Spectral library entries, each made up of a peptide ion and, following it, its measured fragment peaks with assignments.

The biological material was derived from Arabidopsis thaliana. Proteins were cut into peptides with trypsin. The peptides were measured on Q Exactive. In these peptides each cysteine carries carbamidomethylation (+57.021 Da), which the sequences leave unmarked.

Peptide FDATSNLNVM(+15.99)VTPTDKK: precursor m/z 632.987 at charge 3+
[434.203,169], [442.230,184] [PTDK internal], [444.245,63], [468.257,50],
[491.283,47] [y4], [518.804,65], [527.824,140], [543.289,53],
[570.326,63] [y5-18], [588.338,671] [y5], [597.272,198], [665.420,122],
[671.380,76] [y6-18], [689.388,413] [y6], [700.372,56], [709.302,70],
[731.885,273] [y13(2+)], [773.393,85] [y14-18(2+)], [782.401,251] [y14(2+)], [785.923,128] [y15-64(2+)],
[788.455,312] [y7], [817.930,344] [y15(2+)], [854.507,93], [856.361,224],
[871.495,239] [y8-64], [875.438,196] [y16(2+)], [880.399,1000], [901.489,134],
[925.561,78], [935.490,453] [y8], [955.425,208], [967.427,187],
[970.559,133] [y9-64], [972.530,397], [1024.453,332], [1034.559,291] [y9],
[1054.609,203], [1084.600,220] [y10-64], [1111.483,464], [1148.595,475] [y10]
Match probability: 99%